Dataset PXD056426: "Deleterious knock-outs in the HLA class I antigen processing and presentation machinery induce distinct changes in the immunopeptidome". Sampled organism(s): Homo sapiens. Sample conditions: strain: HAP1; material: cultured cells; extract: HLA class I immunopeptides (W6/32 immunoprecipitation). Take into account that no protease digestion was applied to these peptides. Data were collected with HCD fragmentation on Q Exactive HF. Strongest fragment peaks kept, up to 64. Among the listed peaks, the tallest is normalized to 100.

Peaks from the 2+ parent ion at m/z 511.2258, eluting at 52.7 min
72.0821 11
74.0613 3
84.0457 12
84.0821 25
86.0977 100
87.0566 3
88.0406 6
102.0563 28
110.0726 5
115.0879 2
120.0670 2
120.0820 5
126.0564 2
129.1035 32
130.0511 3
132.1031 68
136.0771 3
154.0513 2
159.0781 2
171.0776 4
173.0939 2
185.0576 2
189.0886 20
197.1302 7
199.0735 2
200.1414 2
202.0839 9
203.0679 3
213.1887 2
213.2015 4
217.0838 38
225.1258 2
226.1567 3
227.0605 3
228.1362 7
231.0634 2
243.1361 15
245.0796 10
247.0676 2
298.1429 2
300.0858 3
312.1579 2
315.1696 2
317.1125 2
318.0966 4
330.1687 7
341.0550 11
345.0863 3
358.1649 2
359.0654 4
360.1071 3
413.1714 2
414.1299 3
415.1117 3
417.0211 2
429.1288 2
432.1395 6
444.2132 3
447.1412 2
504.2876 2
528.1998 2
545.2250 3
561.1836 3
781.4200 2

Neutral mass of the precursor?
1020.437 Da; that is (m/z − 1.00728) times 2.

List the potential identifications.
SEINSDDEL
Estimated confidence: very high, 99%

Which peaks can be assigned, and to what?
132.1031 is y1, 217.0838 is b2, 330.1687 is b3, 444.2132 is b4, 243.1361 is y2-18, 358.1649 is y3-18, 199.0735 is b2-18, 312.1579 is b3-18, 189.0886 is a2, 185.0576 is internal-SD-18, 200.1414 is internal-IN-28, 202.0839 is internal-NS, 203.0679 is internal-SD, 228.1362 is internal-IN, 231.0634 is internal-DD, 245.0796 is internal-DE, 300.0858 is internal-SDD-18, 315.1696 is internal-INS, 317.1125 is internal-NSD, 318.0966 is internal-SDD, 360.1071 is internal-DDE, 432.1395 is internal-NSDD, 447.1412 is internal-SDDE, 84.0457 is immonium E-18, 86.0977 is immonium L/I, 87.0566 is immonium N, 88.0406 is immonium D, 102.0563 is immonium E

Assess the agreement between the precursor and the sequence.
Error +12.0 ppm vs. calculated m/z 511.2197.

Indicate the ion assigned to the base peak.
m/z: 86.0977 | Ion: immonium L/I | Description: the immonium ion of leucine or isoleucine